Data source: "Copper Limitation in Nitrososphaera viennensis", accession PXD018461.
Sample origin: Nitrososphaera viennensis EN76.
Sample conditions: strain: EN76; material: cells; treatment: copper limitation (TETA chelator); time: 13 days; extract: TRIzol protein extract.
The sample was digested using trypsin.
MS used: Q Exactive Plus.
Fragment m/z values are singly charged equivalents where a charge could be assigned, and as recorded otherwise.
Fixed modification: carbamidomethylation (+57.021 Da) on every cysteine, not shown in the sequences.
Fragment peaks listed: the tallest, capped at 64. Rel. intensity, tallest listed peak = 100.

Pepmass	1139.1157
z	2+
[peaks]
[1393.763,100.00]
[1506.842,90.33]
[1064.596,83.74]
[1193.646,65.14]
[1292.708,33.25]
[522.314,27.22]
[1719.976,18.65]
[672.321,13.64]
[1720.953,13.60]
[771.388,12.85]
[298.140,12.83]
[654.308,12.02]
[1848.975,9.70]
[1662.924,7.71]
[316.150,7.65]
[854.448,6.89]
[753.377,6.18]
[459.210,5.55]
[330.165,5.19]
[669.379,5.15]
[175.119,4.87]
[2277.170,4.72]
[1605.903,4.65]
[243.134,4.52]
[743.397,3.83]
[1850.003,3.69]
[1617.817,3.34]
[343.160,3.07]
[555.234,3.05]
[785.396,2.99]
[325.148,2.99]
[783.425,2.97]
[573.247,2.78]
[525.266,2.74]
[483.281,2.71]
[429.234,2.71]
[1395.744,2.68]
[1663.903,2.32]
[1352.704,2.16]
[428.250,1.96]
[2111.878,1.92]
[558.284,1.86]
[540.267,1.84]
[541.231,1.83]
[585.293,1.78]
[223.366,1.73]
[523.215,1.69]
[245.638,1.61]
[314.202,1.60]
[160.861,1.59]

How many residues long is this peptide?
21 residues.

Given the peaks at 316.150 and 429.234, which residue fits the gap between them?
Delta = 113.084; match: leucine or isoleucine (L/I) (residue mass 113.084).

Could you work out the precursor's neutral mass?
Mass (neutral) 2276.217 Da, computed as (m/z − 1.00728) × 2.

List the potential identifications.
* VSELEGGVITVEPLANFPHIR [0.99]

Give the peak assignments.
175.119 is y1+, 522.314 is y4+, 669.379 is y5+, 783.425 is y6+, 854.448 is y7+, 1064.596 is y9+, 1193.646 is y10+, 1292.708 is y11+, 1393.763 is y12+, 1506.842 is y13+, 1605.903 is y14+, 1662.924 is y15+, 1719.976 is y16+, 1848.975 is y17+, 316.150 is b3+, 429.234 is b4+, 558.284 is b5+, 672.321 is b7+, 771.388 is b8+, 298.140 is b3-H2O+, 540.267 is b5-H2O+, 654.308 is b7-H2O+, 753.377 is b8-H2O+, 743.397 is a8+, 243.134 is EL internal, 330.165 is SEL internal, 343.160 is EGGV internal, 459.210 is SELE internal

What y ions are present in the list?
y1, y4, y5, y6, y7, y9, y10, y11, y12, y13, y14, y15, y16 and y17.

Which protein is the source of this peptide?
succinate dehydrogenase (sdhB, A0A060HCL0), residues 104 to 124.